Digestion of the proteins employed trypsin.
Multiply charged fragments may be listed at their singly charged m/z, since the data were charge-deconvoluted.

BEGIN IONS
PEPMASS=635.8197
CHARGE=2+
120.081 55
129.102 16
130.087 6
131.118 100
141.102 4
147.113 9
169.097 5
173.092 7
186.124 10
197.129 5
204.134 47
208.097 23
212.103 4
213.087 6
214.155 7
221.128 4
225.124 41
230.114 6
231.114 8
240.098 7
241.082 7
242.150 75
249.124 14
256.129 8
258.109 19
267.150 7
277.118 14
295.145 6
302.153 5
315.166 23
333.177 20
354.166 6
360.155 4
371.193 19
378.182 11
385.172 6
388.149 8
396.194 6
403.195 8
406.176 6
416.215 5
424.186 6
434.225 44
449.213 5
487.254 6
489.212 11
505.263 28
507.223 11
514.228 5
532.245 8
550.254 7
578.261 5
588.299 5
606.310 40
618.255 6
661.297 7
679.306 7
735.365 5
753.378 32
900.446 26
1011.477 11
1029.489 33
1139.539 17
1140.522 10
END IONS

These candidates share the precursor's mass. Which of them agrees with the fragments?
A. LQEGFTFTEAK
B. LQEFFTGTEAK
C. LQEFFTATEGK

Chosen: C (LQEFFTATEGK). Matched b and y fragment ions: 5 for A, 8 for B and 11 for C.

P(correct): 99%
Matched peaks:
- 120.081: Imm-F
- 129.102: y1-H2O
- 130.087: y1-NH3
- 147.113: y1
- 173.092: internal TA
- 186.124: y2-H2O
- 204.134: y2
- 214.155: a2
- 221.128: internal FT-CO
- 225.124: b2-NH3
- 230.114: internal QE-CO
- 231.114: internal FT-H2O
- 240.098: internal QE-H2O
- 242.150: b2
- 249.124: internal FT
- 258.109: internal QE
- 277.118: internal EF
- 295.145: y6-NH3^2+
- 315.166: y3-H2O
- 333.177: y3
- 354.166: b3-NH3
- 371.193: b3
- 378.182: internal FFT-H2O
- 396.194: internal FFT
- 406.176: internal EFF-H2O
- 416.215: y4-H2O
- 424.186: internal EFF
- 434.225: y4
- 487.254: y5-H2O
- 505.263: y5
- 588.299: y6-H2O
- 606.310: y6
- 735.365: y7-H2O
- 753.378: y7
- 900.446: y8
- 1011.477: y9-H2O
- 1029.489: y9
- 1139.539: y10-H2O
- 1140.522: y10-NH3